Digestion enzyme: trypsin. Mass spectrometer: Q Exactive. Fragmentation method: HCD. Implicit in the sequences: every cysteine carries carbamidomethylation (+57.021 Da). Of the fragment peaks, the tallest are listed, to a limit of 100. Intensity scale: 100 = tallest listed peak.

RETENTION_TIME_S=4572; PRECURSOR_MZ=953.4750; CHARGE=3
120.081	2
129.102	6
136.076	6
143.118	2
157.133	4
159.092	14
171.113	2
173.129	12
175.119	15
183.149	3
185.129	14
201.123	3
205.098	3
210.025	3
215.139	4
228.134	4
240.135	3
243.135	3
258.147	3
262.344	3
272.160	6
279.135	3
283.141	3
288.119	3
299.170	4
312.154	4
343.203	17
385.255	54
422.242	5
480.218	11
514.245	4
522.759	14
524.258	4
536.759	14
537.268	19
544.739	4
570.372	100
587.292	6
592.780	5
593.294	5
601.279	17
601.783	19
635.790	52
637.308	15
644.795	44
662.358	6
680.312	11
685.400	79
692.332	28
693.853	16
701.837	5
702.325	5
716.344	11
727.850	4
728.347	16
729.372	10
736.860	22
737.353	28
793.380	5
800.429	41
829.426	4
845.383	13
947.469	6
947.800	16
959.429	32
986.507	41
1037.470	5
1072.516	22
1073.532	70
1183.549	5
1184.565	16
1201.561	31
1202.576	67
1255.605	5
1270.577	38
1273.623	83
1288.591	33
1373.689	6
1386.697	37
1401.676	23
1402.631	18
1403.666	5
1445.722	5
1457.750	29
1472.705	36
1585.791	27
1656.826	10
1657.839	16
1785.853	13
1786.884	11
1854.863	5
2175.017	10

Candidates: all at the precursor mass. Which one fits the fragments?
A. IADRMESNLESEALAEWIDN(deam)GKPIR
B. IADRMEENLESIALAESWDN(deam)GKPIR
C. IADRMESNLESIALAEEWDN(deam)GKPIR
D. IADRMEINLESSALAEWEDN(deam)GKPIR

Select B (IADRMEENLESIALAESWDN(deam)GKPIR). b and y ions matched: 9 for A, 38 for B, 10 for C and 11 for D.

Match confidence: 0.99
Fragment assignments:
| m/z | ion |
|---|---|
| 157.133 | a2 |
| 159.092 | imm(W) |
| 173.129 | internal SI-CO |
| 175.119 | y1 |
| 185.129 | b2 |
| 201.123 | internal SI |
| 215.139 | internal LE-CO |
| 228.134 | internal NL |
| 243.135 | internal LE |
| 272.160 | a3 |
| 288.119 | internal AES |
| 343.203 | y6²⁺ |
| 385.255 | y3 |
| 480.218 | b8²⁺ |
| 536.759 | b9²⁺ |
| 537.268 | y9²⁺ |
| 570.372 | y5 |
| 587.292 | b5 |
| 592.780 | y10-H2O²⁺ |
| 601.279 | b10²⁺ |
| 601.783 | y10²⁺ |
| 635.790 | b11-H2O²⁺ |
| 637.308 | y11²⁺ |
| 644.795 | b11²⁺ |
| 685.400 | y6 |
| 692.332 | b12-H2O²⁺ |
| 693.853 | y12²⁺ |
| 716.344 | b6 |
| 727.850 | b13-H2O²⁺ |
| 728.347 | b13-NH3²⁺ |
| 729.372 | y13²⁺ |
| 736.860 | b13²⁺ |
| 800.429 | y7 |
| 829.426 | y15²⁺ |
| 845.383 | b7 |
| 947.469 | precursor-H2O³⁺ |
| 947.800 | precursor-NH3³⁺ |
| 959.429 | b8 |
| 986.507 | y8 |
| 1072.516 | b9 |
| 1073.532 | y9 |
| 1183.549 | b10-H2O |
| 1184.565 | y10-H2O |
| 1201.561 | b10 |
| 1202.576 | y10 |
| 1255.605 | y11-H2O |
| 1270.577 | b11-H2O |
| 1273.623 | y11 |
| 1288.591 | b11 |
| 1386.697 | y12 |
| 1401.676 | b12 |
| 1457.750 | y13 |
| 1472.705 | b13 |
| 1585.791 | b14 |
| 1656.826 | b15 |
| 1657.839 | y15 |
| 1785.853 | b16 |
| 1786.884 | y16 |
| 1854.863 | b17-H2O |